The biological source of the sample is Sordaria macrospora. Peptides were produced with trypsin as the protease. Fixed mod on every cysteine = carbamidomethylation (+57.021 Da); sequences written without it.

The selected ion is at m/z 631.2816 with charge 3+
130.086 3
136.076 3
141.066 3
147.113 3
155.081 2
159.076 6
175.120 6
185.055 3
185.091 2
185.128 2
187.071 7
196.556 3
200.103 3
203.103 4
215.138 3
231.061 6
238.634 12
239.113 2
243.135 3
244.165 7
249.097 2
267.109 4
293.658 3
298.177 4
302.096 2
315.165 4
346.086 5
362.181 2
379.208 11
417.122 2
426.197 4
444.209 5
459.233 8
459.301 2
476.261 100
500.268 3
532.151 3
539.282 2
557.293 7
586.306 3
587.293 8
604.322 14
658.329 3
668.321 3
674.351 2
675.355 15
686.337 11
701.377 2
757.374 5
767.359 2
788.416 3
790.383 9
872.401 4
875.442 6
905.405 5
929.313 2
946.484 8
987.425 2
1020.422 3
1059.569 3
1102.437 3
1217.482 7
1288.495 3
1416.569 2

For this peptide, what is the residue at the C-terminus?
Arginine [R].

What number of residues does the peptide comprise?
It contains 17 residues.

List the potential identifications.
GEKELEADDDDAQPGFR
Confidence: 99%

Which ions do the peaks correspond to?
175.120 -> y1+; 379.208 -> y3+; 476.261 -> y4+; 238.634 -> y4++; 604.322 -> y5+; 675.355 -> y6+; 790.383 -> y7+; 905.405 -> y8+; 1020.422 -> y9+; 187.071 -> b2+; 315.165 -> b3+; 444.209 -> b4+; 557.293 -> b5+; 686.337 -> b6+; 757.374 -> b7+; 872.401 -> b8+; 987.425 -> b9+; 1102.437 -> b10+; 1217.482 -> b11+; 1288.495 -> b12+; 1416.569 -> b13+; 362.181 -> y3-NH3+; 459.233 -> y4-NH3+; 587.293 -> y5-NH3+; 658.329 -> y6-NH3+; 426.197 -> b4-H2O+; 539.282 -> b5-H2O+; 668.321 -> b6-H2O+; 159.076 -> a2+; 155.081 -> int. PG; 200.103 -> int. AQ; 215.138 -> int. EL-CO; 231.061 -> int. DD; 243.135 -> int. EL; 302.096 -> int. ADD; 346.086 -> int. DDD; 417.122 -> int. ADDD; 500.268 -> int. EKEL
Likely co-fragmented peptide: TTIASSGATLDPK/2 at m/z 631.34, with 147.113 -> y1+; 203.103 -> b2+; 244.165 -> y2+; 701.377 -> y7+; 788.416 -> y8+; 875.442 -> y9+; 946.484 -> y10+; 1059.569 -> y11+